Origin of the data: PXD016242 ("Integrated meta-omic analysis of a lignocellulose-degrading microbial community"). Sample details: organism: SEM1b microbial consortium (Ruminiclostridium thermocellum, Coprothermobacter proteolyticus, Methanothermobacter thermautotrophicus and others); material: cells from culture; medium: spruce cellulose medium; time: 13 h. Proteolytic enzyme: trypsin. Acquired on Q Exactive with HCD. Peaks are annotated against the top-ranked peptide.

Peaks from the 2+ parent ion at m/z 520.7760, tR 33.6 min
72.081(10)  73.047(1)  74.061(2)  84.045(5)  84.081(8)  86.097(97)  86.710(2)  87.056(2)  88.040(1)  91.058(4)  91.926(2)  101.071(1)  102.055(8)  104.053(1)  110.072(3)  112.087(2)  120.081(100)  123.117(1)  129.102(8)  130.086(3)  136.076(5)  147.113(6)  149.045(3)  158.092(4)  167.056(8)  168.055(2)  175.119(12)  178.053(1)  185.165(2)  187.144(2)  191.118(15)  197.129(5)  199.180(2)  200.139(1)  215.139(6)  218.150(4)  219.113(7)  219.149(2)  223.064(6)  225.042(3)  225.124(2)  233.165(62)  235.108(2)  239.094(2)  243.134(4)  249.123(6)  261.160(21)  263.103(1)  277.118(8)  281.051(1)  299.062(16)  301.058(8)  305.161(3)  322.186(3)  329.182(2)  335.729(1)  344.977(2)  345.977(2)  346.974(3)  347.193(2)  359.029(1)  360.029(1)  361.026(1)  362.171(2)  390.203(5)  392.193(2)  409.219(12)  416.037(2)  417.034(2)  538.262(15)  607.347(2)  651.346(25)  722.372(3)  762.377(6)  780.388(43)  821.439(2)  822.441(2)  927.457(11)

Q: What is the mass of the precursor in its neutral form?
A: The expression (m/z − 1.00728) × 2 evaluates to 1039.537 Da.

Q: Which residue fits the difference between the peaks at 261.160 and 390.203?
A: Difference 129.043, in line with glutamate (E) (residue mass 129.043).

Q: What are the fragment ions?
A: y1 (175.119) | y2 (322.186) | y3 (409.219) | y4 (538.262) | y5 (651.346) | y6 (780.388) | y7 (927.457) | b2 (261.160) | b3 (390.203) | y1-NH3 (158.092) | y2-NH3 (305.161) | y3-NH3 (392.193) | y6-H2O (762.377) | a2 (233.165) | int EI-CO (215.139) | int EI-H2O (225.124) | int SF (235.108) | int EI (243.134) | int FE-CO (249.123) | int FE (277.118) | immonium E-H2O (84.045) | immonium L/I (86.097) | immonium E (102.055) | immonium R-NH3 (112.087) | immonium F (120.081)

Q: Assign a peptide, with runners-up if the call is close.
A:
1) LFEIESFR	99%

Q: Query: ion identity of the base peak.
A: The ion immonium F gives the peak at m/z 120.081; it corresponds to the immonium ion of phenylalanine.